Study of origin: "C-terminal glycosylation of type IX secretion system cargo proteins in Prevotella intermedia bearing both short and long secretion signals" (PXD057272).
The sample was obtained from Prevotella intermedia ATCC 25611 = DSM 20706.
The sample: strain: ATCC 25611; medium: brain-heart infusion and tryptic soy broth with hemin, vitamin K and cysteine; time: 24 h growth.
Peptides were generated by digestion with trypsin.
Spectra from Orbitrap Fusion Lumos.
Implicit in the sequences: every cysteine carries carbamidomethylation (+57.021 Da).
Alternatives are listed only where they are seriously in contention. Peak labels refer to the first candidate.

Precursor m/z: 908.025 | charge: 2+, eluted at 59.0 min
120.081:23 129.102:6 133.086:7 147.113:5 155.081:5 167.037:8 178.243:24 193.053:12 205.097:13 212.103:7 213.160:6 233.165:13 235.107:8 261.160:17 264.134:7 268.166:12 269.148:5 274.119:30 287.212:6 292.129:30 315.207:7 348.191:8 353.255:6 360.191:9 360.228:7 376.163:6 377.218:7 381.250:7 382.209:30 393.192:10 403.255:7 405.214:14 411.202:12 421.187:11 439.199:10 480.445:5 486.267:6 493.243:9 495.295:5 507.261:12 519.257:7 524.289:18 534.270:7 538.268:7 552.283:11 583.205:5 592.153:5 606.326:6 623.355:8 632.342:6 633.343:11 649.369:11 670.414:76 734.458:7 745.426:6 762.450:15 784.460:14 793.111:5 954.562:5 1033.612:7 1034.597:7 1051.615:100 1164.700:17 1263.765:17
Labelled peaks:
147.113  y1
403.255  y3
670.414  y6
784.460  y7
954.562  y9
1051.615  y10
1164.700  y11
1263.765  y12
205.097  b2
292.129  b3
439.199  b4
552.283  b5
129.102  y1-H2O
1033.612  y10-H2O
1034.597  y10-NH3
274.119  b3-H2O
421.187  b4-H2O
534.270  b5-H2O
633.343  b6-H2O
264.134  a3
411.202  a4
524.289  a5
155.081  int. PG
212.103  int. NP
213.160  int. IV
233.165  int. FI-CO
235.107  int. SF
261.160  int. FI
268.166  int. LPG
348.191  int. SFI
360.228  int. FIV
381.250  int. LPGI
382.209  int. PGIN
405.214  int. GSFI
120.081  Imm-F
Peptide matches:
  FGSFIVLPGINPGLLE[Methyl]K [fairly high]
Modifications: methylation on E16 | Formula: C88H139N19O22 | Share of listed intensity explained: 71% | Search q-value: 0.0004 | Source protein: Protein translocase subunit SecY (secY, A0A0H5B617) | Protein's organism: Prevotella intermedia